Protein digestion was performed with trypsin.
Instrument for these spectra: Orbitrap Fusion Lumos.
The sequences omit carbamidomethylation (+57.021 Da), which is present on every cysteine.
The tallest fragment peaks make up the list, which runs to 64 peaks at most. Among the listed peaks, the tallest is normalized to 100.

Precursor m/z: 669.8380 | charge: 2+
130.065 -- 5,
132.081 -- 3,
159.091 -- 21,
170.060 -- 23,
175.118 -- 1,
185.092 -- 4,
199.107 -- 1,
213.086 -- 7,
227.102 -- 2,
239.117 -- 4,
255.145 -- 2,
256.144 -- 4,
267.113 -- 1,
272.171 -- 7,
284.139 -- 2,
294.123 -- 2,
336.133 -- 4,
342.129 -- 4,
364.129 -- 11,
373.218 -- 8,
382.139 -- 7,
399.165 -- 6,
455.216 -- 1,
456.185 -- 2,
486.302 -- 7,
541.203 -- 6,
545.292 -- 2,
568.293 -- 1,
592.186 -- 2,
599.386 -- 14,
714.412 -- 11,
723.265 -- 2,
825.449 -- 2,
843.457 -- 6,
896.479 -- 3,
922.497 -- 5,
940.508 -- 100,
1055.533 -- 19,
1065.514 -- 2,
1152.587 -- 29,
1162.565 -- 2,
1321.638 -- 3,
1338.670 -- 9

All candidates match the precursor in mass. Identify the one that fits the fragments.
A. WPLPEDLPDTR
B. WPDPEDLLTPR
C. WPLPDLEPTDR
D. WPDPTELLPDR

The answer is WPDPEDLLTPR, option B.

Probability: 0.99
Peaks accounted for:
159.091 → imm W
175.118 → y1
185.092 → internal-PD-28
199.107 → internal-TP
213.086 → internal-PD
227.102 → internal-PE
255.145 → y2-17
256.144 → a2
272.171 → y2
284.139 → b2
342.129 → internal-DPE
373.218 → y3
399.165 → b3
455.216 → internal-PEDL
486.302 → y4
568.293 → internal-PEDLL
599.386 → y5
714.412 → y6
825.449 → y7-18
843.457 → y7
922.497 → y8-18
940.508 → y8
1055.533 → y9
1152.587 → y10
1338.670 → precursor